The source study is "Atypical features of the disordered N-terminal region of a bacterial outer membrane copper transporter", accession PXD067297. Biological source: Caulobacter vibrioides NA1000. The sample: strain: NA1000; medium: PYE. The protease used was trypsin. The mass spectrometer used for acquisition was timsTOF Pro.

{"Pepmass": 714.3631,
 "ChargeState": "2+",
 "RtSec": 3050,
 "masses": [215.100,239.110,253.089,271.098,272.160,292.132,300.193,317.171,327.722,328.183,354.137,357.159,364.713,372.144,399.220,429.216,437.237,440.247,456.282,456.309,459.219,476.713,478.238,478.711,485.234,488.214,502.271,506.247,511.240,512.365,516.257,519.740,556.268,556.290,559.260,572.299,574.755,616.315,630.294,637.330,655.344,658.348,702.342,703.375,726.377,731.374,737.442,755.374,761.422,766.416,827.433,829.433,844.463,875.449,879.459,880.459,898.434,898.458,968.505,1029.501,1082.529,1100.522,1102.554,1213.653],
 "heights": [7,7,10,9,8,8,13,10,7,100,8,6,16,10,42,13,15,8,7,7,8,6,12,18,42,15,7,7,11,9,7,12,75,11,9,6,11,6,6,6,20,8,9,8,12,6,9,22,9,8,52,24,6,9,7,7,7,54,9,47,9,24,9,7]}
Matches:
1. DVIAMATAVALTHD, probability 99%
Modified residues: none; Elemental formula: C61H102N16O21S; Monoisotopic mass: 1426.7126 Da; Intensity explained: 62%; Bonds covered: 11 of 13; Protein's organism: Caulobacter vibrioides; Specificity: one end was not made by the enzyme
Ion assignments:
m/z 215.100: b2
m/z 239.110: internal-TH
m/z 253.089: y2-H2O
m/z 271.098: y2
m/z 272.160: internal-TAV
m/z 300.193: a3
m/z 328.183: b3
m/z 354.137: y3-H2O
m/z 372.144: y3
m/z 399.220: b4
m/z 485.234: y4
m/z 506.247: y10-H2O^2
m/z 556.268: y5
m/z 637.330: y6-H2O
m/z 655.344: y6
m/z 702.342: b7
m/z 726.377: y7
m/z 755.374: b8-H2O
m/z 827.433: y8
m/z 880.459: y9-H2O
m/z 898.458: y9
m/z 1029.501: y10
m/z 1082.529: y11-H2O
m/z 1100.522: y11